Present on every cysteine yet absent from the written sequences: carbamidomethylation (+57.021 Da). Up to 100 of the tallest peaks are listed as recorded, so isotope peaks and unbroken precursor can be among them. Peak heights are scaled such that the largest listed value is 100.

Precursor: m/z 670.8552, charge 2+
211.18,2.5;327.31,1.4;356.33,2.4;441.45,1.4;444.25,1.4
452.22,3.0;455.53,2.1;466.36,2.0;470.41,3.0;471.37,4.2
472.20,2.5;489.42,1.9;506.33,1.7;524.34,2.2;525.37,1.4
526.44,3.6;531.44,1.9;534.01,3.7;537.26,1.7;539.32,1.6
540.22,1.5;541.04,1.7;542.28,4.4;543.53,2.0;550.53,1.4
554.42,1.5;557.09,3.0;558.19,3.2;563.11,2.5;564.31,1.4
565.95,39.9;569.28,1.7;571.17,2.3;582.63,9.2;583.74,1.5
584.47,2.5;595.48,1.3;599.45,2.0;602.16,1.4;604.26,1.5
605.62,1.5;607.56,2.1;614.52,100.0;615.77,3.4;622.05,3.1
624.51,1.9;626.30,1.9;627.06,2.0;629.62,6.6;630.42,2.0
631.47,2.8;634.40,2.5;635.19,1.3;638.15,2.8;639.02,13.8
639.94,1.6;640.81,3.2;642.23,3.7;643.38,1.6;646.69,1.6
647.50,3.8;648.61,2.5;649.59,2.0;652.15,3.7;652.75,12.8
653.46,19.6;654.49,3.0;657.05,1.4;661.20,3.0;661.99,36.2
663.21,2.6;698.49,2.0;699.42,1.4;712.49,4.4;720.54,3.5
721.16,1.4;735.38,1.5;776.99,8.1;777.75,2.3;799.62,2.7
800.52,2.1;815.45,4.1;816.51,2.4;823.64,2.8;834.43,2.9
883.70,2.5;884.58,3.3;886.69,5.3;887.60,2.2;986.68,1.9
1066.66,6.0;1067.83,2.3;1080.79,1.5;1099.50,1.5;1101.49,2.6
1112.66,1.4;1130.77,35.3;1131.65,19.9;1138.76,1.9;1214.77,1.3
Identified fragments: y7 = 629.62; y8 = 815.45; y9 = 886.69; y11 = 1130.77; y11(2+) = 565.95; y12(2+) = 614.52; b2 = 211.18; b4 = 455.53; b5 = 526.44; b6 = 712.49; b7 = 799.62; precursor-H2O(2+) = 661.99; y8+i = 816.51; y9+i = 887.60; y11+i = 1131.65
Peptide matches: {"IPPM[Oxidation]AWSPLAGGK": "99%"}
Error: +0.0 ppm
Matched intensity: 52%
Protein: Putative oxidoreductase (HNR31_002723, A0A7V9Z8E4)
Observed mass: 1339.696 Da
Stretches of unproven order: P3-M4, P8-K13

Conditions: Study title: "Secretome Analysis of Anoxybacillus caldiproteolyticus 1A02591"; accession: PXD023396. Sample organism: Thermaerobacillus caldiproteolyticus. Sample conditions: strain: 1A02591; material: culture supernatant (secretome); medium: casein medium (0.3% casein, 0.2% yeast extract, artificial seawater, pH 7.5); time: 12 h growth at 55°C; extract: TCA/acetone precipitated proteins, trypsin digest; genome: JAEILW000000000. Protein cleavage by trypsin. Measured on LTQ Orbitrap Elite (CID). Fragment masses are of low resolution, good to about 0.5 m/z.